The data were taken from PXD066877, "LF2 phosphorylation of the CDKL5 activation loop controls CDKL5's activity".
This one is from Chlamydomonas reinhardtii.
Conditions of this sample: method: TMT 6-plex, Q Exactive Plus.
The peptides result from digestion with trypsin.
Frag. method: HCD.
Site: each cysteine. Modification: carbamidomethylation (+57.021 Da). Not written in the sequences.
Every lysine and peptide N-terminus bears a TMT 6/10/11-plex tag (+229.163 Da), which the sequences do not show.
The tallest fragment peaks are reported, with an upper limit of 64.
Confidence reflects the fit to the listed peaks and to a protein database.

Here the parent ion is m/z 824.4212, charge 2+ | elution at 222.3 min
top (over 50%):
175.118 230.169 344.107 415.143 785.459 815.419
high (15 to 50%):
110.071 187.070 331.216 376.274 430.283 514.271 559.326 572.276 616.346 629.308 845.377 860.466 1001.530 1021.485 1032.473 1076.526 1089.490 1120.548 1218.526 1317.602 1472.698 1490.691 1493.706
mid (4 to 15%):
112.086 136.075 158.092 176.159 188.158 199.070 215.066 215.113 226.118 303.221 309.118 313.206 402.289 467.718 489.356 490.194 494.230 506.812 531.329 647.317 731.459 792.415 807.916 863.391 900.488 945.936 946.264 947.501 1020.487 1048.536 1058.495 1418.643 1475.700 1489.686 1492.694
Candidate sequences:
* TVEGPFSEGPQDR: good
Calculated monoisotopic mass: 1646.8103 Da
Intensity explained: 40%
Bond coverage: 8 of 12
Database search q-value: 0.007
Protein: Uncharacterized protein (CHLRE_02g095085v5, A0A2K3E1P4)
Position in protein: 2-14
Protein's organism: Chlamydomonas reinhardtii
Precursor neutral mass: 1646.828 Da
Order not fixed by the main ion series: P5-F6, G9-D12
Interpreted peaks: y1 at 175.118; y5 at 572.276; y9 at 1032.473; y10 at 1089.490; y11 at 1218.526; y12 at 1317.602; b1 at 331.216; b2 at 430.283; b3 at 559.326; b4 at 616.346; b6 at 860.466; b7 at 947.501; y1-17 at 158.092; a1 at 303.221; a2 at 402.289; a3 at 531.329; immonium R-17 at 112.086; cleaved tag at 230.169